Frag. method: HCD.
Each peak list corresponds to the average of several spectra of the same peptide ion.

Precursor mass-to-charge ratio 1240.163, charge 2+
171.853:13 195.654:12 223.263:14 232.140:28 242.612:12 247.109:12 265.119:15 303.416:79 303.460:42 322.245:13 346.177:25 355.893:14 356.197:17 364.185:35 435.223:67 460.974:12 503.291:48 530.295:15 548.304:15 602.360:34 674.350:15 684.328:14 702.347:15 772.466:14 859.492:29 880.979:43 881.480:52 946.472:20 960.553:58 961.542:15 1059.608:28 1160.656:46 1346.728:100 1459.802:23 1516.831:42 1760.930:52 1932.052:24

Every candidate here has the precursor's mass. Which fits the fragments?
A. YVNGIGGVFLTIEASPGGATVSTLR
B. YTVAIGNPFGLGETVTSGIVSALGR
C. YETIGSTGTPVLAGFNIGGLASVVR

Final answer: B, YTVAIGNPFGLGETVTSGIVSALGR. Matched ions (b and y): 1 for A, 18 for B and 0 for C.

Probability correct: 0.99
Fragment annotation:
232.140 y2
503.291 y5
602.360 y6
772.466 y8
859.492 y9
960.553 y10
1059.608 y11
1160.656 y12
1346.728 y14
1459.802 y15
1516.831 y16
1760.930 y18
880.979 y18 2+
1932.052 y20
265.119 b2
364.185 b3
435.223 b4
548.304 b5
247.109 b2-H2O
346.177 b3-H2O
530.295 b5-H2O
702.347 b7-NH3
946.472 b9-NH3
356.197 internal AIGN
881.480 y18 2+ M+1
961.542 y10 M+1